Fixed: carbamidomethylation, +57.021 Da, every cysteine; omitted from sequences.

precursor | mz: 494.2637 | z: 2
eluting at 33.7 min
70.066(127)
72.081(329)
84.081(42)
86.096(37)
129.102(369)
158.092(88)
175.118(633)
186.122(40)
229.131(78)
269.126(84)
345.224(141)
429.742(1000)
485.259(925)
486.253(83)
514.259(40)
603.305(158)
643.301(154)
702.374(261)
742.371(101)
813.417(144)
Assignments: {"y1": 175.118, "y3": 345.224, "y5": 603.305, "y6": 702.374, "y7 2+": 429.742, "b4": 514.259, "b5": 643.301, "b6": 742.371, "b7": 813.417, "y1-NH3": 158.092, "y2-NH3": 229.131, "b2-NH3": 269.126, "parent-H2O 2+": 485.259, "Imm-V": 72.081}
Leading candidate: ERVEEVAR (0.99)
PTMs: none
Formula: C40H70N14O15
Calculated monoisotopic mass: 986.5145 Da
Precursor mass error: -1.7 ppm
Share of listed intensity explained: 86%
Bonds covered: 7 of 7
Source protein: DNA repair protein RecN (recN, Q88DU0)
Position in protein: 526-533
Taxon: Pseudomonas putida
Order taken from the database: none

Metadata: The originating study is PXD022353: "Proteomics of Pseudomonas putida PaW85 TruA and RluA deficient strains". Species of origin: Pseudomonas putida KT2440. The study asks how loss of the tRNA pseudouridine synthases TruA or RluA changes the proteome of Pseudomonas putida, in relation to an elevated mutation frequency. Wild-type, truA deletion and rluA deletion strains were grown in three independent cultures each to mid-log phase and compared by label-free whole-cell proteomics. The digestion used trypsin. The data come from LTQ Orbitrap XL.